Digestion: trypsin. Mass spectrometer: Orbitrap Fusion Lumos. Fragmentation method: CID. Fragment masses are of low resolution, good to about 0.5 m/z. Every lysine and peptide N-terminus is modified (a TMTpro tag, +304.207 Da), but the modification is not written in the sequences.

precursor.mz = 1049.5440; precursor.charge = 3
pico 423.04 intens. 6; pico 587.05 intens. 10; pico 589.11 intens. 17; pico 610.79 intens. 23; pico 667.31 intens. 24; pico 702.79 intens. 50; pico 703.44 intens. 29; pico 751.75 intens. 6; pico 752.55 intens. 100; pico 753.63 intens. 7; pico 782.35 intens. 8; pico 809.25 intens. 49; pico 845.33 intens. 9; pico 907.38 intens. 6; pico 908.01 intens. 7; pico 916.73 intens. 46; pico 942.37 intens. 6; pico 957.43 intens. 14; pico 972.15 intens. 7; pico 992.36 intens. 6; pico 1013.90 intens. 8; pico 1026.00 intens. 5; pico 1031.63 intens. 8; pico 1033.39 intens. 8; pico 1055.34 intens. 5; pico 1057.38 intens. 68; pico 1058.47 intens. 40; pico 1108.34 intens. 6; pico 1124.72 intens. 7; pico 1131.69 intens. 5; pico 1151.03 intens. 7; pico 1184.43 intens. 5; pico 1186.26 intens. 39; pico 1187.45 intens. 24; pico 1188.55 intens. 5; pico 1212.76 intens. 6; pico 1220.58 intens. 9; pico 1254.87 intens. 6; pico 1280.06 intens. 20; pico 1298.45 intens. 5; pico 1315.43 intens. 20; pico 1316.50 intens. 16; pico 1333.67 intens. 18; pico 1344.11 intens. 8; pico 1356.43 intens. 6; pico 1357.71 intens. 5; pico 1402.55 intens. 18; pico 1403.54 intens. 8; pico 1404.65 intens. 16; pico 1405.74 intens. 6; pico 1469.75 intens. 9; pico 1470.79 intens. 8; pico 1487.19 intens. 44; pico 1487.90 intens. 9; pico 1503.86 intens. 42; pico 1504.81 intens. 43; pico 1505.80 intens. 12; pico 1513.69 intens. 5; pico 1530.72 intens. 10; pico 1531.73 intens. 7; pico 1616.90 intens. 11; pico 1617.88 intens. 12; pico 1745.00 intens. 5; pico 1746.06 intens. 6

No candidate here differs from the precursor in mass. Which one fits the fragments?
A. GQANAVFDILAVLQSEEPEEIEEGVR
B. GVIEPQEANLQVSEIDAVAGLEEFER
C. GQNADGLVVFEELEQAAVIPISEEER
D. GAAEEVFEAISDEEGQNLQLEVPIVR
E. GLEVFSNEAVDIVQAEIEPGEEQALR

A, which is GQANAVFDILAVLQSEEPEEIEEGVR. The number of matched b and y ions is 16 for A, 3 for B, 3 for C, 1 for D and 2 for E.

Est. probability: 0.99
Fragment assignments: 589.11: y5, 610.79: b9++, 667.31: b10++, 702.79: b11++, 752.55: b12++, 809.25: b13++, 845.33: b6, 916.73: b15++, 942.37: y8-H2O, 972.15: b16-H2O++, 992.36: b7, 1057.38: y9, 1058.47: y9 iso1, 1186.26: y10, 1187.45: y10 iso1, 1220.58: b9, 1280.06: b21++, 1298.45: y11-NH3, 1315.43: y11, 1316.50: y11 iso1, 1333.67: b10, 1344.11: b22++, 1402.55: y12, 1403.54: y12 iso1, 1404.65: b11, 1405.74: b11 iso1, 1487.19: b25++, 1503.86: b12, 1504.81: b12 iso1, 1530.72: y13, 1531.73: y13 iso1, 1616.90: b13, 1617.88: b13 iso1, 1745.00: b14, 1746.06: b14 iso1